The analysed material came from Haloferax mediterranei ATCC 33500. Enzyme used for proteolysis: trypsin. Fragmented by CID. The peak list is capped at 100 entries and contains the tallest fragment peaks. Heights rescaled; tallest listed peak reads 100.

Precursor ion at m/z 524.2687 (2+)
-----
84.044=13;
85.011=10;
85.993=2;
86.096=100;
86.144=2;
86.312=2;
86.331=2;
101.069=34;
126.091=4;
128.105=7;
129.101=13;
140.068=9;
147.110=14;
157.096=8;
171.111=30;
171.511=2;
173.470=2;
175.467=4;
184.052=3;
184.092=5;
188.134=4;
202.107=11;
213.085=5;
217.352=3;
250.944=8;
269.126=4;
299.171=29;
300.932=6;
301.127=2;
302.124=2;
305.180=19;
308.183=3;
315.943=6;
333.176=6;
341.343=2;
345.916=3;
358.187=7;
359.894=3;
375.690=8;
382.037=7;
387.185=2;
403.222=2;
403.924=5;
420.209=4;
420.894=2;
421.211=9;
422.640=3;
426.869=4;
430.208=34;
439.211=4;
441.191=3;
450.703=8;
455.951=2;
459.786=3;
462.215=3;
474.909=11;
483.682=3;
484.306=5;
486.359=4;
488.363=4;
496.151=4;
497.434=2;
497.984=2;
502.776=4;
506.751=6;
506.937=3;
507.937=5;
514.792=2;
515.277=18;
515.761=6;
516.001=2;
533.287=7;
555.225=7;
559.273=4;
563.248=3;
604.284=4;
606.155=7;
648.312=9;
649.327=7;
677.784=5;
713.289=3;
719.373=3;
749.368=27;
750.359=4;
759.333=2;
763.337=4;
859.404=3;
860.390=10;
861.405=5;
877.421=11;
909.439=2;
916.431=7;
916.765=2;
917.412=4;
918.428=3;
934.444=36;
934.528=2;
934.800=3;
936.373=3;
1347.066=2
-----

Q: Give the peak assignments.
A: 86.096 immonium L/I, 934.444 y9, 101.069 immonium Q, 430.208 y8-H2O 2+, 171.111 b2, 299.171 b3, 749.368 y7, 305.180 y3, 515.277 y5-H2O, 147.110 y1, 84.044 immonium Q-NH3, 129.101 y1-H2O, 877.421 y8, 860.390 y8-NH3, 648.312 y6, 916.431 y9-H2O, 533.287 y5, 515.761 precursor-NH3 2+, 917.412 y9-NH3, 420.209 y4, 439.211 y8 2+, 859.404 y8-H2O, 387.185 int(LDGT)

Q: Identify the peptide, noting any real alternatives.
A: IGQTDLDGTK - 99%

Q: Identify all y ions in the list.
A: y1, y3, y4, y5, y6, y7, y8 and y9.

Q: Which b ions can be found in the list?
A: b2 and b3.

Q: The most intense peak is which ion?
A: The annotation at m/z 86.096 is immonium L/I, which stands for the immonium ion of leucine or isoleucine.

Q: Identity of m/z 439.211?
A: That peak, m/z 439.211, is y8 2+: the last 8 residues (QTDLDGTK), charge 2+.